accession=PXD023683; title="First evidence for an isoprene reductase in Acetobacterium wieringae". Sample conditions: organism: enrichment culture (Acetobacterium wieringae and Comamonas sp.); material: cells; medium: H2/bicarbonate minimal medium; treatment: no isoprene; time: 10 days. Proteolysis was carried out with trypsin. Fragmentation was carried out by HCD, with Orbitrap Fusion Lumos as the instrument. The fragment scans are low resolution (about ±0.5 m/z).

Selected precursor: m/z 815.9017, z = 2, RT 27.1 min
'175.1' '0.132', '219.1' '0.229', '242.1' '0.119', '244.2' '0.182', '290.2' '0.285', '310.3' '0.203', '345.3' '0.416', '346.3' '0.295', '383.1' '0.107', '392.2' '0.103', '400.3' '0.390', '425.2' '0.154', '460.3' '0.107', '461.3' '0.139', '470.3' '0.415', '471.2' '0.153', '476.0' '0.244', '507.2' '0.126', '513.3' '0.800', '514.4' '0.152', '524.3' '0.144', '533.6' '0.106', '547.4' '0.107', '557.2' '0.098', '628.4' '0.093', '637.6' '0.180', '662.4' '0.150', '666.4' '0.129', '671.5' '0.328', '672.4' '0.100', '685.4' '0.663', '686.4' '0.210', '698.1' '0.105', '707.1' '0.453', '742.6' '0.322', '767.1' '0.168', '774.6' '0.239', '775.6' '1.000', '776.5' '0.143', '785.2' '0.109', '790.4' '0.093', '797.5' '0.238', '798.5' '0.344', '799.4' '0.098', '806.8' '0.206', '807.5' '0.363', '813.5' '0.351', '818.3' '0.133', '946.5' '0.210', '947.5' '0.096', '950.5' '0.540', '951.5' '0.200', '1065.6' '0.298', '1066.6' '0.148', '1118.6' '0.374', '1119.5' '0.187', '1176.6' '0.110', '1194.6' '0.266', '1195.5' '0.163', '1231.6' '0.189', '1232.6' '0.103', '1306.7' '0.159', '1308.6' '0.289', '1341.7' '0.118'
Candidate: FAAFEDHKGDIPQR
Probability: 0.99
Precursor error: -0.7 ppm; Backbone bonds with an ion: 12 of 13; Order taken from the database: P12-Q13
Ions assigned: y4 at 513.3 | y6 at 685.4 | y8 at 950.5 | y12++ at 707.1 | y3 at 400.3 | b10 at 1118.6 | y7 at 813.5 | y11++ at 671.5 | y13++ at 742.6 | y9 at 1065.6 | b3 at 290.2 | y10 at 1194.6 | y8++ at 476.0 | b2 at 219.1 | y6 isotope at 686.4 | b8 at 946.5 | prec-H2O++ at 806.8 | y8 isotope at 951.5 | b11 at 1231.6 | b10 isotope at 1119.5 | y10 isotope at 1195.5 | y4 isotope at 514.4 | y9 isotope at 1066.6 | b7 at 818.3 | y1 at 175.1 | y11 at 1341.7 | y10-H2O at 1176.6 | y9++ at 533.6 | b11 isotope at 1232.6 | b8 isotope at 947.5 | y5 at 628.4 | a7 at 790.4